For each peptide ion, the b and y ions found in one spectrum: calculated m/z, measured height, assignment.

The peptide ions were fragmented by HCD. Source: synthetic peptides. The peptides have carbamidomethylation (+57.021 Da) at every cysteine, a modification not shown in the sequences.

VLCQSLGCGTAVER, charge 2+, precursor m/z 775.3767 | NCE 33
```text
175.119 → 48 "y(1)"
213.160 → 14 "b(2)"
304.162 → 13 "y(2)"
373.190 → 19 "b(3)"
403.230 → 8 "y(3)"
474.267 → 9 "y(4)"
575.315 → 6 "y(5)"
632.336 → 22 "y(6)"
758.387 → 8 "b(7)"
792.367 → 19 "y(7)"
849.388 → 100 "y(8)"
962.472 → 44 "y(9)"
1049.504 → 81 "y(10)"
1177.563 → 30 "y(11)"
1337.594 → 25 "y(12)"
```

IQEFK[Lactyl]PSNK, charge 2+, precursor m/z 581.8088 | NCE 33
```text
147.113 → 11 "y(1)"
242.150 → 27 "b(2)"
261.156 → 11 "y(2)"
348.188 → 10 "y(3)"
371.193 → 7 "b(3)"
396.716 → 2 "y(6)++"
445.241 → 100 "y(4)"
645.357 → 16 "y(5)"
792.425 → 19 "y(6)"
815.430 → 2 "b(6)"
921.468 → 42 "y(7)"
1049.526 → 7 "y(8)"
```

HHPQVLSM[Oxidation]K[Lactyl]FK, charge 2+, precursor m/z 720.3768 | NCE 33
```text
147.113 → 9 "y(1)"
275.125 → 100 "b(2)"
294.181 → 5 "y(2)"
651.847 → 9 "y(10)++"
728.365 → 7 "y(5)"
841.449 → 5 "y(6)"
940.517 → 4 "y(7)"
1165.629 → 65 "y(9)"
```

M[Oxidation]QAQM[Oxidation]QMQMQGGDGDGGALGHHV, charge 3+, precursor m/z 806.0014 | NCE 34
```text
255.145 → 100 "y(2)"
276.101 → 94 "b(2)"
347.138 → 35 "b(3)"
475.197 → 46 "b(4)"
747.390 → 93 "y(8)"
919.438 → 59 "y(10)"
1091.486 → 79 "y(12)"
1148.508 → 96 "y(13)"
```

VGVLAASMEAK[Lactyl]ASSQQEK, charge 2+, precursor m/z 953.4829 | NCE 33
```text
147.113 → 10 "y(1)"
157.097 → 11 "b(2)"
256.166 → 69 "b(3)"
276.155 → 9 "y(2)"
369.250 → 9 "b(4)"
404.214 → 10 "y(3)"
440.287 → 22 "b(5)"
511.324 → 12 "b(6)"
532.273 → 14 "y(4)"
619.305 → 41 "y(5)"
706.337 → 70 "y(6)"
777.374 → 91 "y(7)"
858.439 → 6 "b(9)"
929.476 → 7 "b(10)"
977.490 → 42 "y(8)"
1048.527 → 62 "y(9)"
1177.570 → 62 "y(10)"
1308.610 → 42 "y(11)"
1395.642 → 100 "y(12)"
1466.679 → 87 "y(13)"
1537.716 → 48 "y(14)"
1650.800 → 10 "y(15)"
```

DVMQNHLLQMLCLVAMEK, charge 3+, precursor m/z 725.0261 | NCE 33
```text
147.113 → 19 "y(1)"
215.103 → 39 "b(2)"
276.155 → 21 "y(2)"
346.143 → 3 "b(3)"
407.196 → 38 "y(3)"
419.697 → 4 "b(7)++"
425.712 → 6 "y(7)++"
478.233 → 67 "y(4)"
482.254 → 2 "y(8)++"
540.269 → 15 "b(9)++"
577.301 → 50 "y(5)"
588.245 → 3 "b(5)"
605.789 → 11 "b(10)++"
690.385 → 43 "y(6)"
724.887 → 3 "y(12)++"
725.304 → 21 "b(6)"
838.388 → 38 "b(7)"
850.416 → 100 "y(7)"
951.472 → 49 "b(8)"
963.500 → 42 "y(8)"
979.988 → 13 "y(16)++"
1079.530 → 75 "b(9)"
1094.541 → 23 "y(9)"
1210.571 → 30 "b(10)"
1222.599 → 15 "y(10)"
1323.655 → 12 "b(11)"
1335.683 → 14 "y(11)"
1448.767 → 6 "y(12)"
1483.685 → 3 "b(12)"
```

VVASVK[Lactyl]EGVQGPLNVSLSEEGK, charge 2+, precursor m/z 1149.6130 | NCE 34
```text
147.113 → 8 "y(1)"
199.144 → 45 "b(2)"
204.134 → 23 "y(2)"
270.181 → 18 "b(3)"
333.177 → 17 "y(3)"
357.213 → 30 "b(4)"
456.282 → 8 "b(5)"
462.219 → 13 "y(4)"
549.251 → 45 "y(5)"
615.322 → 6 "y(12)++"
656.398 → 10 "b(6)"
662.336 → 25 "y(6)"
749.368 → 88 "y(7)"
785.440 → 5 "b(7)"
842.462 → 10 "b(8)"
848.436 → 28 "y(8)"
941.530 → 4 "b(9)"
962.479 → 27 "y(9)"
1172.616 → 40 "y(11)"
1229.637 → 100 "y(12)"
1357.696 → 23 "y(13)"
1456.764 → 10 "y(14)"
1513.786 → 45 "y(15)"
1642.828 → 25 "y(16)"
1842.944 → 11 "y(17)"
```

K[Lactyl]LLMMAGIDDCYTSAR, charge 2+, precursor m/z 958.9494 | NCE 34
```text
175.119 → 15 "y(1)"
246.156 → 4 "y(2)"
314.207 → 76 "b(2)"
333.188 → 9 "y(3)"
427.292 → 100 "b(3)"
434.236 → 8 "y(4)"
558.332 → 12 "b(4)"
597.299 → 6 "y(5)"
689.372 → 2 "b(5)"
1157.489 → 13 "y(10)"
```

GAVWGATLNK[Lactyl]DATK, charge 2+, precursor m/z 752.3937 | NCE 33
```text
147.113 → 100 "y(1)"
228.134 → 21 "b(3)"
248.160 → 97 "y(2)"
319.198 → 47 "y(3)"
471.235 → 17 "b(5)"
542.272 → 17 "b(6)"
679.341 → 13 "b(13)++"
1090.574 → 57 "y(10)"
1185.590 → 21 "b(11)"
```

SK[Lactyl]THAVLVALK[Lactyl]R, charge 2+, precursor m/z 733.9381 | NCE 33
```text
175.119 → 24 "y(1)"
288.155 → 24 "b(2)"
375.235 → 7 "y(2)"
389.203 → 21 "b(3)"
488.319 → 7 "y(3)"
526.262 → 22 "b(4)"
539.840 → 41 "y(9)++"
559.356 → 30 "y(4)"
590.364 → 14 "y(10)++"
597.299 → 38 "b(5)"
658.425 → 34 "y(5)"
690.422 → 7 "y(11)++"
696.367 → 28 "b(6)"
771.509 → 65 "y(6)"
809.452 → 15 "b(7)"
870.577 → 82 "y(7)"
908.520 → 9 "b(8)"
941.614 → 100 "y(8)"
979.557 → 8 "b(9)"
1078.673 → 44 "y(9)"
1092.641 → 5 "b(10)"
1179.721 → 37 "y(10)"
1292.757 → 4 "b(11)"
```

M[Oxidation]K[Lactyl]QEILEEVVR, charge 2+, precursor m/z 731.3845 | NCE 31
```text
175.119 → 100 "y(1)"
274.187 → 14 "y(2)"
348.159 → 73 "b(2)"
373.256 → 21 "y(3)"
416.218 → 16 "b(6)++"
429.258 → 5 "y(7)++"
476.217 → 24 "b(3)"
502.298 → 21 "y(4)"
594.794 → 2 "b(9)++"
605.260 → 21 "b(4)"
631.341 → 26 "y(5)"
657.867 → 4 "y(10)++"
744.425 → 37 "y(6)"
831.428 → 5 "b(6)"
857.509 → 23 "y(7)"
960.471 → 1 "b(7)"
986.552 → 28 "y(8)"
1114.610 → 37 "y(9)"
1314.726 → 6 "y(10)"
```

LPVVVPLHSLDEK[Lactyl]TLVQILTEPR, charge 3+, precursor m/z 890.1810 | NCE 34
```text
175.119 → 26 "y(1)"
211.144 → 49 "b(2)"
272.172 → 83 "y(2)"
310.213 → 32 "b(3)"
401.214 → 12 "y(3)"
409.281 → 34 "b(4)"
471.792 → 4 "b(9)++"
502.262 → 33 "y(4)"
508.349 → 16 "b(5)"
615.346 → 55 "y(5)"
728.430 → 52 "y(6)"
750.427 → 8 "b(13)++"
800.951 → 12 "b(14)++"
856.489 → 100 "y(7)"
857.493 → 40 "b(15)++"
955.557 → 72 "y(8)"
976.028 → 12 "y(16)++"
1068.641 → 46 "y(9)"
1081.097 → 20 "y(18)++"
1130.631 → 10 "y(19)++"
1169.689 → 48 "y(10)"
1170.688 → 35 "b(11)"
1180.165 → 4 "y(20)++"
1299.731 → 7 "b(12)"
1369.805 → 14 "y(11)"
1498.848 → 12 "y(12)"
1499.847 → 12 "b(13)"
1600.895 → 4 "b(14)"
1613.875 → 15 "y(13)"
1726.958 → 7 "y(14)"
1813.991 → 15 "y(15)"
```

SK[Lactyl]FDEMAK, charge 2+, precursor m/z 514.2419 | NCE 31
```text
147.113 → 36 "y(1)"
218.150 → 22 "y(2)"
288.155 → 48 "b(2)"
349.190 → 14 "y(3)"
370.668 → 1 "y(6)++"
435.224 → 8 "b(3)"
470.726 → 10 "y(7)++"
478.233 → 16 "y(4)"
550.251 → 1 "b(4)"
593.260 → 28 "y(5)"
679.293 → 2 "b(5)"
740.328 → 100 "y(6)"
940.444 → 5 "y(7)"
```

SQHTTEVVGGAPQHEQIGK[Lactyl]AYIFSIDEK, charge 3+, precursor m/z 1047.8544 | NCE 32
```text
147.113 → 66 "y(1)"
216.098 → 31 "b(2)"
276.155 → 87 "y(2)"
296.153 → 2 "y(5)++"
353.157 → 93 "b(3)"
391.182 → 39 "y(3)"
392.185 → 5 "b(7)++"
454.204 → 39 "b(4)"
470.230 → 6 "b(9)++"
504.266 → 40 "y(4)"
555.252 → 38 "b(5)"
591.298 → 66 "y(5)"
684.295 → 36 "b(6)"
715.345 → 21 "b(14)++"
738.367 → 57 "y(6)"
779.866 → 65 "b(15)++"
783.363 → 85 "b(7)"
843.895 → 54 "b(16)++"
851.451 → 58 "y(7)"
882.432 → 75 "b(8)"
900.437 → 21 "b(17)++"
925.470 → 54 "y(15)++"
928.948 → 6 "b(18)++"
939.453 → 17 "b(9)"
996.474 → 26 "b(10)"
1014.514 → 24 "y(8)"
1029.006 → 48 "b(19)++"
1038.026 → 71 "y(17)++"
1064.525 → 12 "b(20)++"
1067.512 → 29 "b(11)"
1085.551 → 14 "y(9)"
1102.055 → 24 "y(19)++"
1130.566 → 100 "y(20)++"
1146.056 → 32 "b(21)++"
1164.564 → 3 "b(12)"
1180.100 → 62 "y(21)++"
1202.598 → 9 "b(22)++"
1229.634 → 40 "y(22)++"
1276.132 → 9 "b(23)++"
1285.667 → 54 "y(10)"
1292.623 → 24 "b(13)"
1294.156 → 25 "y(23)++"
1319.648 → 9 "b(24)++"
1342.689 → 41 "y(11)"
1344.679 → 46 "y(24)++"
1395.203 → 69 "y(25)++"
1429.682 → 9 "b(14)"
1433.704 → 9 "b(26)++"
1455.773 → 4 "y(12)"
1463.733 → 12 "y(26)++"
1527.762 → 2 "y(27)++"
1712.874 → 16 "y(14)"
1849.933 → 15 "y(15)"
```